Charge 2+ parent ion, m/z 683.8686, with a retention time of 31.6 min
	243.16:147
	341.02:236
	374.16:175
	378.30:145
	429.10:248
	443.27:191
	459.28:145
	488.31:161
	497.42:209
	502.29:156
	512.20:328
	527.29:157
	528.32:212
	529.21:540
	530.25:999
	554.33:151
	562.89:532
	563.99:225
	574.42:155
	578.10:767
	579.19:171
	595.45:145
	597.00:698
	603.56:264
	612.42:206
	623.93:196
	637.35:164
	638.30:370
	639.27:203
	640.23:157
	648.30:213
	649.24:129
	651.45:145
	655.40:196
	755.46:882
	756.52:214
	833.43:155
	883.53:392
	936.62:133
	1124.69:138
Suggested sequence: LELQQPQAQSPK (0.90)
Calculated monoisotopic mass: 1365.7252 Da
Precursor mass error: -1.9 ppm
Bonds covered: 5 of 11
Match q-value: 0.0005
Protein match: Uncharacterized protein (TCDM_04147, V5BRN5)
Residues: 352-363
Measured neutral mass: 1365.723 Da
Order not fixed by the main ion series: L1-E2, L3-Q4, P6-Q7, Q9-K12
What each peak is:
459.28 y(4)
530.25 y(5)
755.46 y(7)
378.30 y(7)++
883.53 y(8)
1124.69 y(10)
562.89 y(10)++
243.16 b(2)
612.42 b(5)
595.45 b(5)-NH3
756.52 y(7) isotope

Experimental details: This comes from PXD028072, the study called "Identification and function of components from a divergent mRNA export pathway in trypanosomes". Species: Trypanosoma cruzi Dm28c. Sample details: strain: Dm28c; treatment: pull-down bait TceIF4AIII. Protein cleavage by trypsin. These spectra were measured on LTQ Orbitrap XL ETD. Low-resolution MS/MS; allow 0.5 m/z on fragment masses.